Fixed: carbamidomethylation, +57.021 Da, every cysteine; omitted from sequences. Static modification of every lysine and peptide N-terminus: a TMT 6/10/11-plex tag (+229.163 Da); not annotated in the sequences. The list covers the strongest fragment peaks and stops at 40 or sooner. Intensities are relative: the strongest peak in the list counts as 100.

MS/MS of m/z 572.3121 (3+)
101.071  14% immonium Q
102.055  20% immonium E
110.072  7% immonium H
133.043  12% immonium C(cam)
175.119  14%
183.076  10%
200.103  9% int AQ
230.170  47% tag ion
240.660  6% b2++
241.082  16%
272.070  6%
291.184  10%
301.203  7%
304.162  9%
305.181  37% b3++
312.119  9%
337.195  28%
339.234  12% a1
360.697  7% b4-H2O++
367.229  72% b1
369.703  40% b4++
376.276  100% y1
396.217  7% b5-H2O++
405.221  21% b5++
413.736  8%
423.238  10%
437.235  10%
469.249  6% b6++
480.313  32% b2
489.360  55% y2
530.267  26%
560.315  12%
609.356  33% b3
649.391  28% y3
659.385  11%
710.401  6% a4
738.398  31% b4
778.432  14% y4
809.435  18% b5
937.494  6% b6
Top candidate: HLEEAQECLK
Certainty: 0.99
Formula: C68[13C]8H125N17[15N]2O23S
Monoisotopic mass: 1713.9126 Da
Precursor error: +1.1 ppm
Share of listed intensity explained: 78%
Backbone bonds with an ion: 9 of 9
Organism: Mus musculus
Order taken from the database: none

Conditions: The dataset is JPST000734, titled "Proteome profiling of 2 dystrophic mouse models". Derived from Mus musculus. Sample details: strain: C57BL/6 background; material: tibialis anterior muscle; health: mixed: healthy and Duchenne muscular dystrophy models; multiplexed genotypes: wild type, mdx, mdx52 (3 mice each); fraction: IEF fraction 66. Peptides were produced with trypsin as the protease. The fragmentation method was HCD, and the measurements were made on Q Exactive.